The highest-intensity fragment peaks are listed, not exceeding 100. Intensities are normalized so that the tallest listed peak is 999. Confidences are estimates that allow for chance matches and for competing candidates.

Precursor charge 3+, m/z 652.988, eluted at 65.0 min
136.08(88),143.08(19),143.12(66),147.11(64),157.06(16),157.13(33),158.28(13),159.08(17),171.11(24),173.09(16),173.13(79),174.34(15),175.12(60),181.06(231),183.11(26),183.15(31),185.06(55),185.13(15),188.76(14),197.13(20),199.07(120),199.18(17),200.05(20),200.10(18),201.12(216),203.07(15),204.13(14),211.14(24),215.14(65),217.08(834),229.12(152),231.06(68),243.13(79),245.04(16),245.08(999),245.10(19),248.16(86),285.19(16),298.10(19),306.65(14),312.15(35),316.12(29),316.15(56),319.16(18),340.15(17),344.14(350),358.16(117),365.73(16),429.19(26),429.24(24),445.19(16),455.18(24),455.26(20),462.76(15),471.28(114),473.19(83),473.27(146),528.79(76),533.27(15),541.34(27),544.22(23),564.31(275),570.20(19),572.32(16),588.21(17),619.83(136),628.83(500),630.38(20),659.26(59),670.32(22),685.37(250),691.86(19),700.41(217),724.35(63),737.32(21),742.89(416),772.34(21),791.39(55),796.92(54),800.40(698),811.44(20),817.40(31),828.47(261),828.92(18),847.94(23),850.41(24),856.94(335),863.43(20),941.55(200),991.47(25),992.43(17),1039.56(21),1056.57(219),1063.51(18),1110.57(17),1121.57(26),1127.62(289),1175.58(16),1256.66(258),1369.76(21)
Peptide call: DEIDDIEADLQARPQTK (very strong)
Modifications: none
Elemental formula: C81H133N23O33
Calculated mass: 1955.9436 Da
Share of listed intensity explained: 81%
Bond coverage: 13 of 16
From protein: ParB/Sulfiredoxin domain-containing protein (Pden_3840, A1B8R2)
Precursor neutral mass: 1955.942 Da
Order not fixed by the main ion series: D1-E2, A12-R13, P14-Q15
Assigned peaks:
y1: 147.11
QA internal: 200.10
ID-CO internal: 201.12
DD-CO internal: 203.07
EI-CO internal: 215.14
a2: 217.08
ID internal: 229.12
DD internal: 231.06
EI internal: 243.13
b2: 245.08
y2: 248.16
EAD-H2O internal: 298.10
EAD internal: 316.12
b3-H2O: 340.15
IDD internal: 344.14
b3: 358.16
a4: 445.19
b4-H2O: 455.18
y4-H2O: 455.26
y8^2: 471.28
b4: 473.19
y4: 473.27
y9^2: 528.79
y10^2: 564.31
b5-H2O: 570.20
b5: 588.21
y11-H2O^2: 619.83
y11^2: 628.83
y12^2: 685.37
y6: 700.41
y13^2: 742.89
y14-H2O^2: 791.39
y14^2: 800.40
y7-NH3: 811.44
y7: 828.47
y15-H2O^2: 847.94
y15^2: 856.94
y8: 941.55
y9-NH3: 1039.56
y9: 1056.57
y10: 1127.62
y11: 1256.66

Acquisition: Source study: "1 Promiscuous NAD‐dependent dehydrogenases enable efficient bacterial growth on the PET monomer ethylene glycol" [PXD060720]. This one is from Paracoccus denitrificans SD1. Cell pellets lysed in detergent with heat and sonication, reduced (TCEP), alkylated (iodoacetamide), SP3 cleanup and tryptic digest, C18 desalting; nanoLC C18 reversed-phase, Orbitrap, data-independent acquisition. Conditions of this sample: material: cells. Proteins were cut into peptides with trypsin. MS/MS on Orbitrap Exploris 480, fragmentation by HCD.